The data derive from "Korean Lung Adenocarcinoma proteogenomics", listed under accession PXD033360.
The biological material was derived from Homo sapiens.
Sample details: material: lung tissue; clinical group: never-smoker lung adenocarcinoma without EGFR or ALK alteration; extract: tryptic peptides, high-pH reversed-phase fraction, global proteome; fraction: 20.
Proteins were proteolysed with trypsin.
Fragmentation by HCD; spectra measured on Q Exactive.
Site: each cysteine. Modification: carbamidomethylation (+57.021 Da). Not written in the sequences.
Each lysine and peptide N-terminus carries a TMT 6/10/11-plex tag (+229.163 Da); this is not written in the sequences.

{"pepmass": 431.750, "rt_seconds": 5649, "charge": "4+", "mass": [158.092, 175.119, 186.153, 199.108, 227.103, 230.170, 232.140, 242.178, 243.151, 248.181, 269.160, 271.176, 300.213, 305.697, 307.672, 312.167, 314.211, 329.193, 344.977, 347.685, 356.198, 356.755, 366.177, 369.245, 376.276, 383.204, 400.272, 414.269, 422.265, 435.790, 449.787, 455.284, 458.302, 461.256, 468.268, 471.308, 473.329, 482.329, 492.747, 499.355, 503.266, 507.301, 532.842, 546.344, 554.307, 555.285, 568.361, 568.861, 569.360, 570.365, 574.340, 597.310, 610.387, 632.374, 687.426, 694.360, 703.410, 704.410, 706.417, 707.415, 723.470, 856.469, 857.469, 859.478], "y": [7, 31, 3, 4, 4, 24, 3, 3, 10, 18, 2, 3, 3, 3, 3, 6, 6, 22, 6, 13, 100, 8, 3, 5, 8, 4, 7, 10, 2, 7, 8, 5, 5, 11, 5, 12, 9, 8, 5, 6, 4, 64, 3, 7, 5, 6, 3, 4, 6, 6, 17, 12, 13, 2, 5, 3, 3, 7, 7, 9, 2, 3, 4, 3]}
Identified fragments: 158.092 [y1-NH3]; 175.119 [y1]; 199.108 [internal PE-CO]; 227.103 [internal PE]; 230.170 [tag ion]; 232.140 [y2]; 243.151 [y4 2+]; 305.697 [b3-NH3 2+]; 307.672 [y5 2+]; 312.167 [y3-NH3]; 314.211 [b3 2+]; 329.193 [y3]; 347.685 [y6-NH3 2+]; 356.198 [y6 2+]; 383.204 [internal PER]; 414.269 [b5 2+]; 449.787 [b6 2+]; 468.268 [y4-NH3]; 482.329 [b2-NH3]; 492.747 [y9 2+]; 499.355 [b2]; 507.301 [b7 2+]; 597.310 [y5-NH3]; 610.387 [b3-NH3]; 694.360 [y6-NH3]; 723.470 [b4-NH3]
First choice: RLQLSADPERPGR
Match confidence: confident, 99%
Mods: only the fixed ones | Monoisotopic mass: 1722.9692 Da | Matched intensity: 62% | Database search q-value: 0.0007 | Protein's organism: Homo sapiens | Neutral mass: 1722.971 Da